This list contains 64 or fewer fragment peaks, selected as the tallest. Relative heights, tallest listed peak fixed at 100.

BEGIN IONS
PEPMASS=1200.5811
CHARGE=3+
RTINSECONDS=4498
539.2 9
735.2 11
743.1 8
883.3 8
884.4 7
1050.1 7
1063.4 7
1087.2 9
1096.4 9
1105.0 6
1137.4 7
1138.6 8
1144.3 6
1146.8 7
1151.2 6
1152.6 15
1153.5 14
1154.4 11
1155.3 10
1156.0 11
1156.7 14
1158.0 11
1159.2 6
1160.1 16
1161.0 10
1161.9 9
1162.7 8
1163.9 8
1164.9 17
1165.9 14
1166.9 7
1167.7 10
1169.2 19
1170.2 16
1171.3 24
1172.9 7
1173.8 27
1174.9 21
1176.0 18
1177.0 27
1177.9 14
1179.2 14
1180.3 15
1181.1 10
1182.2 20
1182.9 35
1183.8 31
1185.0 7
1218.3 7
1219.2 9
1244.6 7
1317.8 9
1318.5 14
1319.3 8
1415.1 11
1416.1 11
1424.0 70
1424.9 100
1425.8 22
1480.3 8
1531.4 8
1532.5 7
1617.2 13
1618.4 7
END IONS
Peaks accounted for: y9 (883.3) | y11 (1096.4) | y21²⁺ (1182.9) | y24²⁺ (1318.5) | y26²⁺ (1424.0) | y28²⁺ (1531.4) | y30²⁺ (1617.2) | b6 (539.2) | b20-H2O²⁺ (1050.1)
ID: PIGVGDTIPDGTLPYFDENDQMQNVSIHSLAAGK
How sure: 60%
Could also be: none
Precursor neutral mass: 3598.721 Da

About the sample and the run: The protease used was trypsin. The fragmentation method was CID. The fragment scans are low resolution (about ±0.5 m/z).